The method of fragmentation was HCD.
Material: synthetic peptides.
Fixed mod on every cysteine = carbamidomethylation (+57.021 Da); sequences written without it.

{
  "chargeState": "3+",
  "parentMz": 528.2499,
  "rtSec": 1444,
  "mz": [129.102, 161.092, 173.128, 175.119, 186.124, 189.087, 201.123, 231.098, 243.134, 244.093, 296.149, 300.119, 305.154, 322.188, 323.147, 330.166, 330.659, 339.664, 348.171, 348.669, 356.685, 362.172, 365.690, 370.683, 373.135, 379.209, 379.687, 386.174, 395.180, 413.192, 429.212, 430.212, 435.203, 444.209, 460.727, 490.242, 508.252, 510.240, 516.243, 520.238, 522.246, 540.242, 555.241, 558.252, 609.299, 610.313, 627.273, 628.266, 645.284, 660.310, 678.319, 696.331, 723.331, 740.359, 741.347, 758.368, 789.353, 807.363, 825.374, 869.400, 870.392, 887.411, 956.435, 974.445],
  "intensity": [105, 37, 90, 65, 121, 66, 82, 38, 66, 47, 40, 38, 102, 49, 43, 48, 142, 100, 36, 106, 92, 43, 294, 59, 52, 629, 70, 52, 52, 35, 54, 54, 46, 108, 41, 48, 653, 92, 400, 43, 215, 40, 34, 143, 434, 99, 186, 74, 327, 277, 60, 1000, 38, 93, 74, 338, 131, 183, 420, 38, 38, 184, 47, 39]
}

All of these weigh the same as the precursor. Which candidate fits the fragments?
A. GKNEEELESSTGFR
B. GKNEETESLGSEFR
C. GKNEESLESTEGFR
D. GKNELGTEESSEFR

GKNEESLESTEGFR, candidate C. Matched b and y ions: 6 for A, 5 for B, 20 for C and 4 for D.

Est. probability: 0.99
Fragment matches:
y1: 175.119
y2: 322.188
y3: 379.209
y4: 508.252
y5: 609.299
y5(2+): 305.154
y6: 696.331
y6(2+): 348.669
y7: 825.374
y7(2+): 413.192
b2: 186.124
b4: 429.212
b5: 558.252
b6: 645.284
b6(2+): 323.147
b7: 758.368
b7(2+): 379.687
b8: 887.411
b8(2+): 444.209
b9: 974.445
y4-H2O: 490.242
y5-H2O(2+): 296.149
y6-H2O: 678.319
y6-H2O(2+): 339.664
y7-H2O: 807.363
y8-H2O(2+): 460.727
b5-H2O: 540.242
b6-H2O: 627.273
b7-H2O: 740.359
b7-NH3: 741.347
b7-H2O(2+): 370.683
b8-H2O: 869.400
b8-NH3: 870.392
b8-H2O(2+): 435.203
b9-H2O: 956.435
precursor-H2O(3+): 522.246
internal ST-CO: 161.092
internal SL-CO: 173.128
internal ST: 189.087
internal SL: 201.123
internal TE: 231.098
internal LE: 243.134
internal NE: 244.093
internal ESL: 330.166
internal NEE: 373.135